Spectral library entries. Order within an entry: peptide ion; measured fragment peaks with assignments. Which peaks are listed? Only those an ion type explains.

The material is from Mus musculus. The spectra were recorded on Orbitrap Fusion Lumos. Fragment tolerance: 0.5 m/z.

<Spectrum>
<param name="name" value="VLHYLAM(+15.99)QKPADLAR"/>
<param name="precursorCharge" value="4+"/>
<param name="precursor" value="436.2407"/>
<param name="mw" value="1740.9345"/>
<msms>
<Peak productMz="136.1" i="916" annotation="Imm-Y"/>
<Peak productMz="175.1" i="475" annotation="y1"/>
<Peak productMz="185.2" i="357" annotation="a2"/>
<Peak productMz="229.2" i="165" annotation="y2-17"/>
<Peak productMz="246.1" i="349" annotation="y2"/>
<Peak productMz="321.9" i="131" annotation="y6^2"/>
<Peak productMz="350.2" i="431" annotation="b3"/>
<Peak productMz="351.2" i="125" annotation="b3+i"/>
<Peak productMz="359.3" i="425" annotation="y3"/>
<Peak productMz="360.3" i="134" annotation="y3+i"/>
<Peak productMz="474.3" i="232" annotation="y4"/>
<Peak productMz="485.3" i="136" annotation="a4"/>
<Peak productMz="513.2" i="158" annotation="b4"/>
<Peak productMz="545.2" i="212" annotation="y5"/>
<Peak productMz="598.4" i="155" annotation="a5"/>
<Peak productMz="626.3" i="134" annotation="b5"/>
<Peak productMz="642.3" i="999" annotation="y6"/>
<Peak productMz="643.3" i="294" annotation="y6+i"/>
<Peak productMz="770.5" i="121" annotation="y7"/>
</msms>
</Spectrum>
Posterior probability: 0.98

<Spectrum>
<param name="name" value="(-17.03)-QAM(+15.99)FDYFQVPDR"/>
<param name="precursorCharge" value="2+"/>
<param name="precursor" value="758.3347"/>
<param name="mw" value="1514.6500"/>
<msms>
<Peak productMz="136.1" i="429" annotation="Imm-Y"/>
<Peak productMz="155.1" i="118" annotation="a2"/>
<Peak productMz="175.2" i="593" annotation="y1"/>
<Peak productMz="183.1" i="449" annotation="b2"/>
<Peak productMz="330.1" i="999" annotation="b3"/>
<Peak productMz="387.2" i="719" annotation="y3"/>
<Peak productMz="388.1" i="149" annotation="y3+i"/>
<Peak productMz="477.2" i="159" annotation="b4"/>
<Peak productMz="486.2" i="334" annotation="y4"/>
<Peak productMz="592.1" i="296" annotation="b5"/>
<Peak productMz="614.2" i="138" annotation="y5"/>
<Peak productMz="761.2" i="258" annotation="y6"/>
<Peak productMz="924.4" i="292" annotation="y7"/>
<Peak productMz="1039.4" i="170" annotation="y8"/>
</msms>
</Spectrum>
Posterior probability: 0.99

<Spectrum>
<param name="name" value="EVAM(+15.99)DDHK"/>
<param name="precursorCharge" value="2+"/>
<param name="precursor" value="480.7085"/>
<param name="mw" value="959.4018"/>
<msms>
<Peak productMz="129.1" i="275" annotation="y1-18"/>
<Peak productMz="147.2" i="165" annotation="y1"/>
<Peak productMz="201.2" i="999" annotation="a2"/>
<Peak productMz="211.1" i="188" annotation="b2-18"/>
<Peak productMz="229.2" i="115" annotation="b2"/>
<Peak productMz="266.2" i="372" annotation="y2-18"/>
<Peak productMz="282.1" i="152" annotation="b3-18"/>
<Peak productMz="284.2" i="609" annotation="y2"/>
<Peak productMz="331.2" i="186" annotation="y5^2"/>
<Peak productMz="366.8" i="188" annotation="y6^2"/>
<Peak productMz="399.2" i="125" annotation="y3"/>
<Peak productMz="416.2" i="97" annotation="y7^2"/>
<Peak productMz="514.2" i="353" annotation="y4"/>
<Peak productMz="515.2" i="112" annotation="y4+i"/>
<Peak productMz="661.2" i="141" annotation="y5"/>
<Peak productMz="732.3" i="289" annotation="y6"/>
<Peak productMz="733.3" i="67" annotation="y6+i"/>
</msms>
</Spectrum>
Posterior probability: 0.95

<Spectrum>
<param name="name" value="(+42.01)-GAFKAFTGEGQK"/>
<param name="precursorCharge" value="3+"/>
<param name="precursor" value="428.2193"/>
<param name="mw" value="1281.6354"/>
<msms>
<Peak productMz="120.2" i="864" annotation="Imm-F"/>
<Peak productMz="129.2" i="999" annotation="y1-18"/>
<Peak productMz="147.1" i="409" annotation="y1"/>
<Peak productMz="257.2" i="212" annotation="y2-18"/>
<Peak productMz="275.3" i="325" annotation="y2"/>
<Peak productMz="383.3" i="114" annotation="b7^2"/>
<Peak productMz="517.3" i="189" annotation="b5"/>
<Peak productMz="664.3" i="162" annotation="b6"/>
</msms>
</Spectrum>
Posterior probability: 0.95

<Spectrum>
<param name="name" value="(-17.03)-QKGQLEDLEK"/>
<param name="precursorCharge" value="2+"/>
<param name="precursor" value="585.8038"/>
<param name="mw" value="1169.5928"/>
<msms>
<Peak productMz="129.1" i="999" annotation="y1-18"/>
<Peak productMz="147.1" i="347" annotation="y1"/>
<Peak productMz="212.1" i="99" annotation="a2"/>
<Peak productMz="222.1" i="166" annotation="b2-18"/>
<Peak productMz="240.2" i="513" annotation="b2"/>
<Peak productMz="258.1" i="225" annotation="y2-18"/>
<Peak productMz="276.2" i="187" annotation="y2"/>
<Peak productMz="297.2" i="97" annotation="b3"/>
<Peak productMz="389.2" i="163" annotation="y3"/>
<Peak productMz="425.2" i="249" annotation="b4"/>
<Peak productMz="504.3" i="144" annotation="y4"/>
<Peak productMz="538.3" i="110" annotation="b5"/>
<Peak productMz="633.3" i="203" annotation="y5"/>
<Peak productMz="746.3" i="234" annotation="y6"/>
<Peak productMz="747.3" i="142" annotation="y6+i"/>
<Peak productMz="931.4" i="340" annotation="y8"/>
</msms>
</Spectrum>
Posterior probability: 0.99

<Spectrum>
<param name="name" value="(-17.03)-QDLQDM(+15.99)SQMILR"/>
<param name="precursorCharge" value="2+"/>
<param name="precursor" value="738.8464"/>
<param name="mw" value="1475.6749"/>
<msms>
<Peak productMz="175.1" i="999" annotation="y1"/>
<Peak productMz="199.2" i="378" annotation="a2"/>
<Peak productMz="227.2" i="239" annotation="b2"/>
<Peak productMz="288.2" i="929" annotation="y2"/>
<Peak productMz="312.1" i="267" annotation="a3"/>
<Peak productMz="340.1" i="434" annotation="b3"/>
<Peak productMz="401.2" i="406" annotation="y3"/>
<Peak productMz="532.2" i="520" annotation="y4"/>
<Peak productMz="533.1" i="235" annotation="y4+i"/>
<Peak productMz="583.2" i="262" annotation="b5"/>
<Peak productMz="660.4" i="292" annotation="y5"/>
<Peak productMz="747.3" i="344" annotation="y6"/>
<Peak productMz="945.5" i="539" annotation="b8"/>
<Peak productMz="946.4" i="316" annotation="b8+i"/>
</msms>
</Spectrum>
Posterior probability: 0.99